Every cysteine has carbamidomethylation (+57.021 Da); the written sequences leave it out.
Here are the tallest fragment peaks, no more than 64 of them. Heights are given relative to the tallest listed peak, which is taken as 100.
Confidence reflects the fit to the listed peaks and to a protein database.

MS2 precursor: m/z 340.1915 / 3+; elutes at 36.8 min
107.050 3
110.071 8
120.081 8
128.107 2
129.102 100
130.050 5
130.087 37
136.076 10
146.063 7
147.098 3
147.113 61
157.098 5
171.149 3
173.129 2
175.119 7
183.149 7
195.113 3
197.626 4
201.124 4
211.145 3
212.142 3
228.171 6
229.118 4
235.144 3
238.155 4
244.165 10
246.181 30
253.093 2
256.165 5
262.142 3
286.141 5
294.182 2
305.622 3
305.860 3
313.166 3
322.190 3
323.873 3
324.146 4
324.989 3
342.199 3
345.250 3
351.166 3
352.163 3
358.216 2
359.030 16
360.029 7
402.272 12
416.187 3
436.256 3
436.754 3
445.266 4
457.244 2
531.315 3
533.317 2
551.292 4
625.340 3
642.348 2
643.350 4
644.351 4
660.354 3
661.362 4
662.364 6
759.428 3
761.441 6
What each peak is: y1-18 129.102, y1-17 130.087, y1 147.113, y3^2+ 173.129, y2-18 228.171, y2 246.181, internal-GVV 256.165, internal-EGV 286.141, y3 345.250, y4 402.272, y5 531.315, y6-18 642.348, y6 660.354, y7 759.428
Candidates, best first:
  MKVEEGVVK, 0.99
PTMs: none
Chemical formula: C44H79N11O14S
Calculated mass: 1017.5529 Da
Error: -0.2 ppm
Intensity explained: 56%
Bond coverage: 7 of 8
Protein's organism: Bombyx mori
Neutral mass: 1017.553 Da
Residues whose order the peaks leave open: M1-K2

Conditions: The sample material stems from Bombyx mori. The sample: material: whole animal; time: egg, freshly laid (white); stage: egg. The protease here was trypsin. Instrument used: Orbitrap Exploris 480. Fragmentation used: HCD.